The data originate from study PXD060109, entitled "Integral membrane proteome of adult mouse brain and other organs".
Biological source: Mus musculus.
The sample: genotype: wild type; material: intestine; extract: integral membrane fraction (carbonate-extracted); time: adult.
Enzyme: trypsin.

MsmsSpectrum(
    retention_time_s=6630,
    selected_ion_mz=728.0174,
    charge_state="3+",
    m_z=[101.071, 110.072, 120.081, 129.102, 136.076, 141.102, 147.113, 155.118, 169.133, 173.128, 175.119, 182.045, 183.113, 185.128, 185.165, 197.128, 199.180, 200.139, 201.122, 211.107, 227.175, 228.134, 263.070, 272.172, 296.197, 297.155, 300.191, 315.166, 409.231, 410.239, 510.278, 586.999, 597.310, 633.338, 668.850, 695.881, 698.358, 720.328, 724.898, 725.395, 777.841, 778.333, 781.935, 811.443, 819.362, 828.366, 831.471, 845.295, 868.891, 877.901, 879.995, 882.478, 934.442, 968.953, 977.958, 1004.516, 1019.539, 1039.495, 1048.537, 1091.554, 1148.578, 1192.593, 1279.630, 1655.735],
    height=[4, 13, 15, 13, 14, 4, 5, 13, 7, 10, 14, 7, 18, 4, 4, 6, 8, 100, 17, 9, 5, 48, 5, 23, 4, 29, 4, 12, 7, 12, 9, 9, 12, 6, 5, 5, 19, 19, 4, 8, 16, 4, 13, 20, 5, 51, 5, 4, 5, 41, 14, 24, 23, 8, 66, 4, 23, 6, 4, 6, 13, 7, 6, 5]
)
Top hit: NLSLVTDC(cam)MEHALTSTHPR [high]
Molecular formula: C90H148N28O31S2; Calculated monoisotopic mass: 2181.0307 Da; Cleavages seen: 17 of 18; Protein match: 17-beta-hydroxysteroid dehydrogenase type 6 (Hsd17b6, Q9R092); Residues: 260-278; Species: Mus musculus; Order taken from the database: N1-L2
Annotation: 110.072 Imm-H | 173.128 int. LS-CO | 175.119 y1 | 183.113 int. LS-H2O | 185.128 int. AL | 200.139 a2 | 201.122 int. LS | 211.107 b2-NH3 | 228.134 b2 | 272.172 y2 | 297.155 b3-H2O | 300.191 int. SLV | 315.166 b3 | 409.231 y3 | 410.239 b4-H2O | 510.278 y4 | 597.310 y5 | 698.358 y6 | 720.328 y12²⁺ | 777.841 y13²⁺ | 811.443 y7 | 819.362 y14-H2O²⁺ | 828.366 y14²⁺ | 868.891 y15-H2O²⁺ | 877.901 y15²⁺ | 882.478 y8 | 934.442 y16²⁺ | 968.953 y17-H2O²⁺ | 977.958 y17²⁺ | 1019.539 y9 | 1148.578 y10 | 1279.630 y11 | 1655.735 y14